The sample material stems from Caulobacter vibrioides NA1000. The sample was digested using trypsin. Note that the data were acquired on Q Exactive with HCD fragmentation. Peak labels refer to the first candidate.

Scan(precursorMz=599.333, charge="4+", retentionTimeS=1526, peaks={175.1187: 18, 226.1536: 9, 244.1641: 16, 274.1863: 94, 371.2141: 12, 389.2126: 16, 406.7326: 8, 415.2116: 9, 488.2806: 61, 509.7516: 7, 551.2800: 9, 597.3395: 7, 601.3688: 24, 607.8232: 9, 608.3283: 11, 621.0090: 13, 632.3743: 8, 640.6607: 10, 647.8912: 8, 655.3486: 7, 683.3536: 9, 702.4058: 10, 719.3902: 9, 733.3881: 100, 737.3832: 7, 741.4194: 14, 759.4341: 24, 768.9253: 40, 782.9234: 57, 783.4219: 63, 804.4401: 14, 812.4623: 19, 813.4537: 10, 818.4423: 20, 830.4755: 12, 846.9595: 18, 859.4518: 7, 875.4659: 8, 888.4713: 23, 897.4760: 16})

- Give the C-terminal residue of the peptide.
  Arginine [R].

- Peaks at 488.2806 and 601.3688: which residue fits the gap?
  The gap comes to 113.0882. The residue that fits is leucine or isoleucine (L/I), residue mass 113.0841.

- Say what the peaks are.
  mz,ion
175.1187,y1+ +R
274.1863,y2+ +V
389.2126,y3+ +D
488.2806,y4+ +V
601.3688,y5+ +I
702.4058,y6+ +T
759.4341,y7+ +G
830.4755,y8+ +A
551.2800,b10++
607.8232,b11++ +L
733.3881,b14++ +PPG
782.9234,b15++ +V
818.4423,b16++ +A
846.9595,b17++ +G
897.4760,b18++ +T
741.4194,y7-H2O+
371.2141,y7-H2O++
812.4623,y8-H2O+
406.7326,y8-H2O++
888.4713,b18-H2O++
608.3283,b11++ isotope
783.4219,b15++ isotope

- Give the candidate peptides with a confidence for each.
  ASDVRDTSLRLPPGVAGTIVDVR
Est. probability: 99%

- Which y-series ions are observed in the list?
  y1, y2, y3, y4, y5, y6, y7 and y8.

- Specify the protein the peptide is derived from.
  DNA-directed RNA polymerase subunit beta (rpoB, B8GZW7), residues 916 to 938.

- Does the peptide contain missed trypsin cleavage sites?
  The count is 2, after R5 and R10.